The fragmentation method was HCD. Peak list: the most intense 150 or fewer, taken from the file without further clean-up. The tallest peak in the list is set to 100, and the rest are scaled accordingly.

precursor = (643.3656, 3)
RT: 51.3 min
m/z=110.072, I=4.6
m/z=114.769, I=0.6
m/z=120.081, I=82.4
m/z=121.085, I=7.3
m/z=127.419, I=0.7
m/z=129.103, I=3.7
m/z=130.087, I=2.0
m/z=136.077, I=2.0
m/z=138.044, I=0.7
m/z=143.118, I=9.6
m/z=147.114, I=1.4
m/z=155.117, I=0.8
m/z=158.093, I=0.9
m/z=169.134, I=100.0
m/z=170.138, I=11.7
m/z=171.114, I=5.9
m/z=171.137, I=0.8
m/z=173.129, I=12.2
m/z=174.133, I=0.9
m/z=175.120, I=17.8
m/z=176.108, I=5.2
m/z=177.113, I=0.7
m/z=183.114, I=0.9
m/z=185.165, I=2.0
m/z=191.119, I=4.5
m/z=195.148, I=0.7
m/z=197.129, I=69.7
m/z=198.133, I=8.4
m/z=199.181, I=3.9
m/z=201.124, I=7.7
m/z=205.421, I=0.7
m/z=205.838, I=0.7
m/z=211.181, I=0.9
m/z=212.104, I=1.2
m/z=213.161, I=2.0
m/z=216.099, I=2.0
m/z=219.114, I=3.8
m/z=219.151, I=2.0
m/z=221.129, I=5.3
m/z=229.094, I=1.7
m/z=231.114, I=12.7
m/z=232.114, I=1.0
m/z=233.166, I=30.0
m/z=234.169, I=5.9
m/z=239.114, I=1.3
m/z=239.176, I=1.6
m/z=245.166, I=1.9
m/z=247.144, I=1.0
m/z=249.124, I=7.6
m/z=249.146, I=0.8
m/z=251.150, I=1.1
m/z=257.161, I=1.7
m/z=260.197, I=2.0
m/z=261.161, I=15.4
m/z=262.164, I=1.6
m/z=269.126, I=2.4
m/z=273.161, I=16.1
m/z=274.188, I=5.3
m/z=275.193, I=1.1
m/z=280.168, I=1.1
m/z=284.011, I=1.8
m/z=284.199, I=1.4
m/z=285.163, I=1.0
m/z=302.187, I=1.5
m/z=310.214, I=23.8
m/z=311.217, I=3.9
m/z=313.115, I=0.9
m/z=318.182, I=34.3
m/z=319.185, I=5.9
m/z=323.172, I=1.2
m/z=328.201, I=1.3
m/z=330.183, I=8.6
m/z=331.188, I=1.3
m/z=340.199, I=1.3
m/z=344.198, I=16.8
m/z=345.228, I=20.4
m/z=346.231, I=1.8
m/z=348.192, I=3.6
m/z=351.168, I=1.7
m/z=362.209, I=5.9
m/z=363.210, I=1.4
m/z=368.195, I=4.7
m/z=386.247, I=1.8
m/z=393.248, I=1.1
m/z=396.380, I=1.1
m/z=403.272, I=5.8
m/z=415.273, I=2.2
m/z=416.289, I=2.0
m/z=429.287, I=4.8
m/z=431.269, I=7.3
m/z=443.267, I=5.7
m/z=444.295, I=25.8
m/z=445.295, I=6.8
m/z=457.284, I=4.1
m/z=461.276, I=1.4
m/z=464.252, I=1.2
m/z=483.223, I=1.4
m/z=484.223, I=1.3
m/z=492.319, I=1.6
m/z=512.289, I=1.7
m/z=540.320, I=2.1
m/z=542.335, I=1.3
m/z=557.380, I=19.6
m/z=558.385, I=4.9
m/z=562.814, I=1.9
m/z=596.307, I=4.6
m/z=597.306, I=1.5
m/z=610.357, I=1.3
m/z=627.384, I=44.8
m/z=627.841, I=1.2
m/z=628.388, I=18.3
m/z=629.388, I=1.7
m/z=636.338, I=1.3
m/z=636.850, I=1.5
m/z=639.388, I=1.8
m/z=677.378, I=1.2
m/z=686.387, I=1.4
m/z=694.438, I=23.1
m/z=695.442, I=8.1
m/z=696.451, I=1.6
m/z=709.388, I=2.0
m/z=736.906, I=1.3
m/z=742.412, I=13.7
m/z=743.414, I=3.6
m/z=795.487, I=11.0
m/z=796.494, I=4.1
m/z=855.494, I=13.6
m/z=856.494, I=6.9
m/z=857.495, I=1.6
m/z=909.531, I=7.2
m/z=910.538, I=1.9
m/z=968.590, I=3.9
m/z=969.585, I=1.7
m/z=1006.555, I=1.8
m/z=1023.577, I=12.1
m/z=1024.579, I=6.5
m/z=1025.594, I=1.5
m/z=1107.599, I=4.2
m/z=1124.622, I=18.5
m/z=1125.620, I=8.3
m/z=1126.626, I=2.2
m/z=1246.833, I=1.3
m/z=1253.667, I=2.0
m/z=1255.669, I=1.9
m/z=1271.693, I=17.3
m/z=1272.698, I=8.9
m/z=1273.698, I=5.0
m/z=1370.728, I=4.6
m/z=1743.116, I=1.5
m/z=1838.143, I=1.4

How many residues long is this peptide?
17 amino acid residues.

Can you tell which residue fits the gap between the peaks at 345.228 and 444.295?
The step is 99.067; valine (V) has residue mass 99.068 and matches it.

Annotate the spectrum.
y_1	175.120
y_2	274.188
y_3	345.228
y_4	444.295
y_5	557.380
y_6	694.438
y_7	795.487
y_8	909.531
y_9	1023.577
y_9++	512.289
y_10	1124.622
y_10++	562.814
y_11	1271.693
b_2	197.129
b_3	310.214
b_4	457.284
y_1-NH3	158.093
y_2-NH3	257.161
y_3-NH3	328.201
y_9-NH3	1006.555
y_10-NH3	1107.599
y_11-NH3++	627.841
b_5-H2O	540.320
b_6-H2O	639.388
a_2	169.134
a_4	429.287
VA-CO internal	143.118
VA internal	171.114
TV-CO internal	173.129
TV-H2O internal	183.114
VL-CO internal	185.165
TV internal	201.124
VL internal	213.161
TN internal	216.099
VF-CO internal	219.151
FT-CO internal	221.129
NN internal	229.094
FT-H2O internal	231.114
LF-CO internal	233.166
TH internal	239.114
VF internal	247.144
FT internal	249.124
HI internal	251.150
LF internal	261.161
IVA internal	284.199
FTV-H2O internal	330.183
LFT-H2O internal	344.198
FTV internal	348.192
LFT internal	362.209
VLFT internal	461.276
immonium H	110.072
immonium F	120.081
immonium F iso1	121.085
a_2 iso1	170.138
TV-CO internal iso1	174.133
b_2 iso1	198.133
LF-CO internal iso1	234.169
LF internal iso1	262.164
y_2 iso1	275.193
b_3 iso1	311.217
FTV-H2O internal iso1	331.188
y_3 iso1	346.231
LFT internal iso1	363.210
y_4 iso1	445.295
y_5 iso1	558.385
y_6 iso1	695.442
y_6 iso2	696.451
y_7 iso1	796.494
y_8 iso1	910.538
y_9 iso1	1024.579
y_10 iso1	1125.620
y_10 iso2	1126.626
y_11 iso1	1272.698
y_11 iso2	1273.698

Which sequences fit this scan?
PVLFTVFTNNTHIVAVR - very strong, 99%

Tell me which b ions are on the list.
b2, b3 and b4.

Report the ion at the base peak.
m/z 169.134 is due to a_2, that is, the first 2 residues (PV), charge 1+, minus CO.